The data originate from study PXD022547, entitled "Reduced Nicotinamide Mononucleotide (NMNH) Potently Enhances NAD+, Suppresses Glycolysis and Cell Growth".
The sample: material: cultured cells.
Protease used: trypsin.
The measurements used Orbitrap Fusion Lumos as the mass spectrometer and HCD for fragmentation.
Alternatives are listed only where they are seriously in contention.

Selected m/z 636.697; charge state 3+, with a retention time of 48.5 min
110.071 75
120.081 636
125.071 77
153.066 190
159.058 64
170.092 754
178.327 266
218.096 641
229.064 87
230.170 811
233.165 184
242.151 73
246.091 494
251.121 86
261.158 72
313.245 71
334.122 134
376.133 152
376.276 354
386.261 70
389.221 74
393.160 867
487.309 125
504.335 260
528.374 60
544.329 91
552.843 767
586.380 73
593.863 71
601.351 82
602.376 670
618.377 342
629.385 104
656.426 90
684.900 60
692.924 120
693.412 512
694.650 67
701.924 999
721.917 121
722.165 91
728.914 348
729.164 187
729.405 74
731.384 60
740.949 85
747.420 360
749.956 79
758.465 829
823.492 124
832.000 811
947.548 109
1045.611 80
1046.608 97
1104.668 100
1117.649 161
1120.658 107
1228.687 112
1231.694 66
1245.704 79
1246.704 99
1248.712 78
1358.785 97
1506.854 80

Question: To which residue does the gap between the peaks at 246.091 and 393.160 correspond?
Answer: The spacing comes out at 147.069. That corresponds to phenylalanine (F), residue mass 147.068.

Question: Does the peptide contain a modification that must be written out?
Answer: Yes. Present: a TMT 6/10/11-plex tag on K8 and a TMT 6/10/11-plex tag on K12.

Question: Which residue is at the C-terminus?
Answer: Lysine [K].

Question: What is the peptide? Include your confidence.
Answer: NMFLQAVK(+229.16)ENQK(+229.16)
Posterior probability: 99%

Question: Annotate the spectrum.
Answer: 120.08 = F immonium, 218.10 = a2+, 229.06 = b2-NH3+, 230.17 = whole tag, 233.17 = internal-FL-CO, 242.15 = internal-LQ, 246.09 = b2+, 261.16 = internal-FL, 376.13 = b3-NH3+, 376.28 = y1+, 389.22 = internal-FLQ, 393.16 = b3+, 487.31 = y2-NH3+, 504.34 = y2+, 528.37 = internal-AVK(+229.16), 544.33 = y5-NH3++, 552.84 = y5++, 586.38 = internal-VK(+229.16)E, 593.86 = y6-NH3++, 601.35 = y3-NH3+, 602.38 = y6++, 618.38 = y3+, 629.39 = y7-NH3++, 656.43 = internal-QAVK(+229.16), 692.92 = y8-H2O++, 693.41 = y8-NH3++, 701.92 = y8++, 729.41 = y4-H2O+, 747.42 = y4+, 749.96 = y9-NH3++, 758.47 = y9++, 823.49 = y10-NH3++, 832.00 = y10++, 1104.67 = y5+

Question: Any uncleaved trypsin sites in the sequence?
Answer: No cut occurred after K8, so the count is 1.